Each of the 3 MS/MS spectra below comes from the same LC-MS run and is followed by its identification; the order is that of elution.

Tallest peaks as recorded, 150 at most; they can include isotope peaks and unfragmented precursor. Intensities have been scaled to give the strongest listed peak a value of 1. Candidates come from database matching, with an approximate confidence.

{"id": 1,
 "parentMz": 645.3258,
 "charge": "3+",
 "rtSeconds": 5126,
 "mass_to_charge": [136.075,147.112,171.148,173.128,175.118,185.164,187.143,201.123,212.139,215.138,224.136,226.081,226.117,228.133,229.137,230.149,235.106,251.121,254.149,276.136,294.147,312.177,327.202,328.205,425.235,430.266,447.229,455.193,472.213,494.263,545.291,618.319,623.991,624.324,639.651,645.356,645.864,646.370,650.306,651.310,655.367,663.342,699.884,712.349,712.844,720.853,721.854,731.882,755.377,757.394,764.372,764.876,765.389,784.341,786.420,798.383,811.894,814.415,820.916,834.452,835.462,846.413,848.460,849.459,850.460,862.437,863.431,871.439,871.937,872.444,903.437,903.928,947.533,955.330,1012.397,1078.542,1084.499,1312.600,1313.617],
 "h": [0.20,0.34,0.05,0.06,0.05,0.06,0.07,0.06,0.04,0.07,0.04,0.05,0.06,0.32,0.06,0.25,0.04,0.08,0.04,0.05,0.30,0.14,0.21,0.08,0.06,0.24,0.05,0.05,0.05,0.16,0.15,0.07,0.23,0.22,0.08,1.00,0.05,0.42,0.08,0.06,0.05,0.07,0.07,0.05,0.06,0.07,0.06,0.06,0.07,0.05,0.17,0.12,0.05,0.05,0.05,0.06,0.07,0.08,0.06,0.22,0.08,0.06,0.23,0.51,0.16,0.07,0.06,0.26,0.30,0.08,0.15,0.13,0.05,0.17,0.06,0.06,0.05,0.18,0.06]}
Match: KNNDIQDRDLIDSLM[Oxidation]K [firm]
Chemical formula: C79H136N24O30S | Calculated monoisotopic mass: 1932.9575 Da | Explained intensity: 38% | Backbone bonds with an ion: 8 of 15
Fragment assignments: y1 (147.112), y2 (294.147), y15-64^2 isotope (871.937), y15-64^2 (871.439), y2-64 (230.149), y4-64 (430.266), p-64^3 (623.991), p-64^3 isotope (624.324), b13^2 (764.372), y4 (494.263), y5-64 (545.291), y15^2 (903.437), b13^2 isotope (764.876), p-17^3 (639.651), y14-64^2 (814.415), y15-64^2 2nd isotope (872.444), y12-64^2 (699.884), b12^2 (720.853), b11^2 (663.342), b14^2 (820.916), b2-17 (226.117), y12^2 (731.882), y14^2 (846.413), b12-17^2 isotope (712.844), y2-18 (276.136), b12-17^2 (712.349), b4 (472.213)

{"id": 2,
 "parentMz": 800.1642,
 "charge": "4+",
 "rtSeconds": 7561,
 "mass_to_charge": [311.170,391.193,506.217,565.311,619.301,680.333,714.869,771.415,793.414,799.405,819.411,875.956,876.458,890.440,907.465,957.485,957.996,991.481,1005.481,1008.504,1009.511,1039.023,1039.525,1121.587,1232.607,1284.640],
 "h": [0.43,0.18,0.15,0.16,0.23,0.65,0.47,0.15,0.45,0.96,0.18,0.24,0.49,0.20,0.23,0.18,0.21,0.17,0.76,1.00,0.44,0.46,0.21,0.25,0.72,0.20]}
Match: KNFKPQGSIEHLQSGVYYLTNIDDKFR [good]
Chemical formula: C145H221N39O43 | Calculated monoisotopic mass: 3196.6305 Da | Explained intensity: 56% | Backbone bonds with an ion: 8 of 26
Fragment assignments: y8 (1008.504), y5 (680.333), b16^2 isotope (876.458), b18^2 (1039.023), y6 (793.414), y8 isotope (1009.511), y9 (1121.587), b16^2 (875.956), y7 (907.465), b18^2 isotope (1039.525), y7-17 (890.440), y10 (1284.640), b17^2 (957.485), internal DKF (391.193), y8-17 (991.481), y4 (565.311)

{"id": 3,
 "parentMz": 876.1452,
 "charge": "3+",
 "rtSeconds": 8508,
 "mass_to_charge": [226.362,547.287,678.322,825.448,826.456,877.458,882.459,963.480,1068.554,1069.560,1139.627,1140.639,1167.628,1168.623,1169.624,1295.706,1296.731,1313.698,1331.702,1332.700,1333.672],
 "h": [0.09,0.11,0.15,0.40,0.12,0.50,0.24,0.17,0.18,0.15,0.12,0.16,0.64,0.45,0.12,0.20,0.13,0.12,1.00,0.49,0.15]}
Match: RILNNVDGWVKPGTLTALMGASGAGK [good]
Chemical formula: C115H192N34O34S | Calculated monoisotopic mass: 2625.4061 Da | Explained intensity: 82% | Backbone bonds with an ion: 8 of 25
Fragment assignments: y15 (1331.702), b10 (1167.628), y15 isotope (1332.700), b10 isotope (1168.623), b7 (825.448), b8 (882.459), b11 (1295.706), b9 (1068.554), y11 (963.480), b9 isotope (1069.560), y8 (678.322), b22-17^2 (1139.627), b10 2nd isotope (1169.624), y15-18 (1313.698), b7 isotope (826.456), y7 (547.287)

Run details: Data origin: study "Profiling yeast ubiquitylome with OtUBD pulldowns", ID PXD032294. This sample is of Saccharomyces cerevisiae origin. The study tests an affinity resin built from a high-affinity ubiquitin-binding domain (OtUBD) for enriching ubiquitylated proteins from budding yeast lysates. One experiment compares OtUBD resin with a control resin under native and denaturing lysis. A second compares OtUBD-enriched ubiquitylomes of wild-type yeast with E3 ligase deletion strains (bre1Δ, pib1Δ) by label-free quantitation. Experimental condition: material: whole cell lysate, affinity pulldown eluate; medium: YPD; time: mid-exponential phase. Digested with trypsin. Run on Q Exactive.